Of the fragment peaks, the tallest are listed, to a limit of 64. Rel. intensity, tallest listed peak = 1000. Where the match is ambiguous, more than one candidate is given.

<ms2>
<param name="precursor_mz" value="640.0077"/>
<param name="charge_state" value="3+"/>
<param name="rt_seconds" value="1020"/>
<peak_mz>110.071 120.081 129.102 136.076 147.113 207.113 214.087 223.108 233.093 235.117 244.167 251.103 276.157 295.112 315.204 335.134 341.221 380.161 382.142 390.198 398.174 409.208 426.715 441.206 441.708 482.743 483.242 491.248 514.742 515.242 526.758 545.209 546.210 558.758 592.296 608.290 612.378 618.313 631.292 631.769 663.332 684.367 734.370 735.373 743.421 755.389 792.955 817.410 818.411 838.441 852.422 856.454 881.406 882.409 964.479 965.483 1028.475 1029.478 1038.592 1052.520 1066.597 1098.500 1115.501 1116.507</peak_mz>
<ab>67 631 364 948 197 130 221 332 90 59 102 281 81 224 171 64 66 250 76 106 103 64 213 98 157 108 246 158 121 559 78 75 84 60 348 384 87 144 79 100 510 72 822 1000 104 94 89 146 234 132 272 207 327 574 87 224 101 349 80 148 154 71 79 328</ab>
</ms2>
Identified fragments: 110.071 = imm. H | 129.102 = y1-H2O+ | 147.113 = y1+ | 244.167 = y2+ | 426.715 = y8++ | 618.313 = y6+ | 684.367 = b6+ | 838.441 = b8-H2O+ | 852.422 = y8+ | 856.454 = b8+ | 1038.592 = a10+ | 1066.597 = b10+
Best candidate: IGRIEDATPIPHDGTTPK - 90%
Formula: C83H136N24O28
Theoretical neutral mass: 1916.9956 Da
Bond coverage: 6 of 17
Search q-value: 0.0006
Protein match: Small ribosomal subunit protein uS11 (rps11, Q6LXM9)
Location: 103-120
Species: Methanococcus maripaludis
Measured neutral mass: 1917.001 Da
Likely co-fragmented peptide: YSFM(ox)AATTNEK [z=2] - 251.103 = b2+ | 276.157 = y2+ | 390.198 = y3+ | 398.174 = b3+ | 491.248 = y4+ | 545.209 = b4+ | 592.296 = y5+ | 663.332 = y6+ | 734.370 = y7+ | 881.406 = y8+ | 1028.475 = y9+ | 1115.501 = y10+

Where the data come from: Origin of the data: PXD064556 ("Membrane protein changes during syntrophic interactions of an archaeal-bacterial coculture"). The study's record names Nitratidesulfovibrio vulgaris str. Hildenborough and Methanococcus maripaludis S2. Conditions of this sample: treatment: monoculture; material: whole cells; medium: CCMA medium, anaerobic, 37 °C; time: stationary phase. The protein sample was treated with trypsin for digestion. Setup: Orbitrap Exploris 480, HCD.